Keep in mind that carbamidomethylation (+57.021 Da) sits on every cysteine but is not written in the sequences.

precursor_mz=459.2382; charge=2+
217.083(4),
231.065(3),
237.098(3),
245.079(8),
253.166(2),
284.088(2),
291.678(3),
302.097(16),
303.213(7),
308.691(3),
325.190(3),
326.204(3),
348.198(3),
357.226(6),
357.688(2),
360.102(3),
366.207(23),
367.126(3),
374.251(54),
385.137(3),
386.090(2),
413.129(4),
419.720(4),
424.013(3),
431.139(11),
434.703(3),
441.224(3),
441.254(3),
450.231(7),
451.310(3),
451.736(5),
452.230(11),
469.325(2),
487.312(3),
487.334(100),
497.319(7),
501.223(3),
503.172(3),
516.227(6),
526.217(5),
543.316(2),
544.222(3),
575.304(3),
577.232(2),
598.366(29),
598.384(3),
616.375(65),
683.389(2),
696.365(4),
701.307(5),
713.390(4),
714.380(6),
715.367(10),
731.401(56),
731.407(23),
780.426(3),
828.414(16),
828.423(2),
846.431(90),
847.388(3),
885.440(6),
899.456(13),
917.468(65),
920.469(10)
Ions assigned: [(303.213, "y2"), (374.251, "y3"), (487.334, "y4"), (616.375, "y5"), (308.691, "y5++"), (731.407, "y6"), (366.207, "y6++"), (846.431, "y7"), (302.097, "b3"), (431.139, "b4"), (544.222, "b5"), (357.226, "y3-NH3"), (469.325, "y4-H2O"), (598.366, "y5-H2O"), (713.390, "y6-H2O"), (714.380, "y6-NH3"), (357.688, "y6-NH3++"), (828.423, "y7-H2O"), (284.088, "b3-H2O"), (413.129, "b4-H2O"), (526.217, "b5-H2O"), (516.227, "a5"), (450.231, "prec-H2O++"), (917.468, "prec"), (360.102, "internal DDE")]
Best candidate: ADDELAKR
Est. probability: 0.99
Formula: C37H64N12O15 | Calculated monoisotopic mass: 916.4614 Da | Precursor error: +0.5 ppm | Share of listed intensity explained: 70% | Backbone bonds with an ion: 6 of 7 | Order not shown by the fragments: K7-R8

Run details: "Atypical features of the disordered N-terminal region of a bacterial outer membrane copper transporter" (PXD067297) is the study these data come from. Species: Caulobacter vibrioides NA1000. Sample details: strain: NA1000; medium: PYE. Protein cleavage by trypsin. MS instrument: timsTOF Pro.